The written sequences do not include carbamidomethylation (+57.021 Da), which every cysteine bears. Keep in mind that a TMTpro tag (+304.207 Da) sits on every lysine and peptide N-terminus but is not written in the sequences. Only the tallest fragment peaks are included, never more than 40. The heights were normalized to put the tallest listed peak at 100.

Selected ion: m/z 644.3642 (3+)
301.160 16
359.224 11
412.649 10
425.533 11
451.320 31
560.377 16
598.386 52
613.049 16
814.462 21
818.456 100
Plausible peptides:
#1 GVVEEWLSEFK 0.99
Mods: only the fixed ones
Theoretical neutral mass: 1930.0697 Da
Mass error: +0.5 ppm
Cleavages seen: 5 of 10
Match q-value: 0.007
Neutral mass: 1930.071 Da
Marked peaks: 451.320 y1 | 598.386 y2 | 814.462 y4 | 560.377 b3 | 818.456 b5

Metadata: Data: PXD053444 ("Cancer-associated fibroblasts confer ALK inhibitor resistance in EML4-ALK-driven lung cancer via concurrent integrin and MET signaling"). The material is from Homo sapiens. The study asks how cancer-associated fibroblasts make EML4-ALK-driven non-small cell lung cancer cells resistant to ALK kinase inhibitors. Cell-type-specific labelling with amino acid precursors (CTAP) was combined with TMTpro 16-plex expression proteomics to compare cancer cells in monoculture and in coculture with fibroblasts, treated with vehicle (DMSO) or an ALK inhibitor, with 4 replicates each. All runs here are high-pH fractions of one multiplexed pool. Sample conditions: run type: fraction series; extract: whole proteome (no phospho-enrichment); tmt channels: vehicle (DMSO) or ALK inhibitor (AL1), monoculture or coculture with fibroblasts, 4 replicates each; fraction: 18. The protease here was trypsin. For these measurements the instrument was Q Exactive.